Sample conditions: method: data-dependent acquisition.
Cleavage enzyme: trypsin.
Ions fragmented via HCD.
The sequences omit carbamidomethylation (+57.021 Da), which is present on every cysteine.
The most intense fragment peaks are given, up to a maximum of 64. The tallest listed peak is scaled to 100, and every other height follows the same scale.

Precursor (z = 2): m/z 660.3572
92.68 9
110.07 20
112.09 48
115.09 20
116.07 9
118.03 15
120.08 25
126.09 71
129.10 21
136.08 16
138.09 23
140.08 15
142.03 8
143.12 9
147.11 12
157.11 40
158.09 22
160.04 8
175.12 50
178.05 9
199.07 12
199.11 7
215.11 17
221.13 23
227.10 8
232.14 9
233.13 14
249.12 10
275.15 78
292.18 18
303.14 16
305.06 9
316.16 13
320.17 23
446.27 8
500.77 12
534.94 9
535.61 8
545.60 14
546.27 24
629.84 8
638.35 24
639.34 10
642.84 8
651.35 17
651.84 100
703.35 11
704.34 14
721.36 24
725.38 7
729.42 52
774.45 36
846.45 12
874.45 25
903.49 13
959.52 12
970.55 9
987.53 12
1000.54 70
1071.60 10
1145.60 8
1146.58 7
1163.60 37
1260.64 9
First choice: RYPEGTK(ac)LTGR (0.90)
Modified residues: acetylation on K7
Formula: C57H94N18O18
Error: +0.4 ppm
Bond coverage: 9 of 10
Measured neutral mass: 1318.700 Da
Ion assignments: p-NH3^2 at 651.84; immonium K(ac)-NH3 at 126.09; y9 at 1000.54; y1 at 175.12; immonium R-NH3 at 112.09; y1-H2O at 157.11; y10 at 1163.60; y7 at 774.45; b7 at 874.45; b4 at 546.27; b2 at 320.17; y1-NH3 at 158.09; a2 at 292.18; p-H2O^2 at 651.35; y2-NH3 at 215.11; b2-NH3 at 303.14; immonium Y at 136.08; b6 at 704.34; y8 at 903.49; y3-NH3 at 316.16; a7 at 846.45; a8 at 959.52; y9^2 at 500.77; b8 at 987.53; y2 at 232.14; immonium K(ac) at 143.12; y4 at 446.27; b10 at 1145.60; int(PE) at 227.10; int(PE-CO) at 199.11; y10-NH3 at 1146.58